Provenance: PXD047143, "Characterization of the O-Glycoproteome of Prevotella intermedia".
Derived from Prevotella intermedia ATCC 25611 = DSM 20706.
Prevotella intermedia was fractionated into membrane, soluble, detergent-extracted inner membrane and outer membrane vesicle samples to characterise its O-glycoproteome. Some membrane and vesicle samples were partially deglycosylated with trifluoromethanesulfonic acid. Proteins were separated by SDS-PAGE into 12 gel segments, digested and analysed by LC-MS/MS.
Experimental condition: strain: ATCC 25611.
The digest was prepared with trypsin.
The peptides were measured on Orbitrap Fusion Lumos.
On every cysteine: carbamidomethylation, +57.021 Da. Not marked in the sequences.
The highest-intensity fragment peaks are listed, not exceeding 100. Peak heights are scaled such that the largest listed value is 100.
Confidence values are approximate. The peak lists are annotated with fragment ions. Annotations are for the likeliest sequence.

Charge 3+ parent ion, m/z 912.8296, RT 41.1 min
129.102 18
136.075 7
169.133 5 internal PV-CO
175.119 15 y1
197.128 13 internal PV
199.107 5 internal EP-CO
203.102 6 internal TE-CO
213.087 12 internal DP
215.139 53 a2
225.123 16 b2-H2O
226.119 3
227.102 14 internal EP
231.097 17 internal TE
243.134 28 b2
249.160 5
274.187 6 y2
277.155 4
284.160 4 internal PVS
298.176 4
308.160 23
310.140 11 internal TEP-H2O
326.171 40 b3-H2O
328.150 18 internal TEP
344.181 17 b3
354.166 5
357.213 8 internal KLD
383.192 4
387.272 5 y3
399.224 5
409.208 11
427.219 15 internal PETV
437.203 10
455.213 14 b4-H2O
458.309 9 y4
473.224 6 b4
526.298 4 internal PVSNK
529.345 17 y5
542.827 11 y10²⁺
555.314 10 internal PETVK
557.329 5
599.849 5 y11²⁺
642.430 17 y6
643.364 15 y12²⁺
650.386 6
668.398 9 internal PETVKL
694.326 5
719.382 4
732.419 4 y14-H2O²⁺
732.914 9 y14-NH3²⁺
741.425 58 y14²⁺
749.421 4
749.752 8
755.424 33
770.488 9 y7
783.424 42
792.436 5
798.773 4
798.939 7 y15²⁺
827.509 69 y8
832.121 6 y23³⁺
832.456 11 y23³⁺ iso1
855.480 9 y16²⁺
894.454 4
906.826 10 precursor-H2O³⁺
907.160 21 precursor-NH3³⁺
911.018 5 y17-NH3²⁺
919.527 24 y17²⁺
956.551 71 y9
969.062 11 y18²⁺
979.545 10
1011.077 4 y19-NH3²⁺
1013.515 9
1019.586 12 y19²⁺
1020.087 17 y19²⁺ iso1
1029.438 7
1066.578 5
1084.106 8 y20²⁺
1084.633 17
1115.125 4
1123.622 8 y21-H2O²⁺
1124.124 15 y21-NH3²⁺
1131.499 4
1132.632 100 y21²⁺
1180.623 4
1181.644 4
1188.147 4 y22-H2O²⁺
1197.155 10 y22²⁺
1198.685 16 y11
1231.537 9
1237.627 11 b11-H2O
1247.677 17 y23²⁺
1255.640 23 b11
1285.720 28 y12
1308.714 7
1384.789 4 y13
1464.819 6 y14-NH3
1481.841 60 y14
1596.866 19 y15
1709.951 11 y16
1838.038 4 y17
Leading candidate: ELTEPETVKLDPVSNKEGQLAAIVR (secure)
Formula: C119H202N32O41; Explained intensity: 79%; Cleavages seen: 23 of 24; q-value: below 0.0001; Precursor neutral mass: 2735.467 Da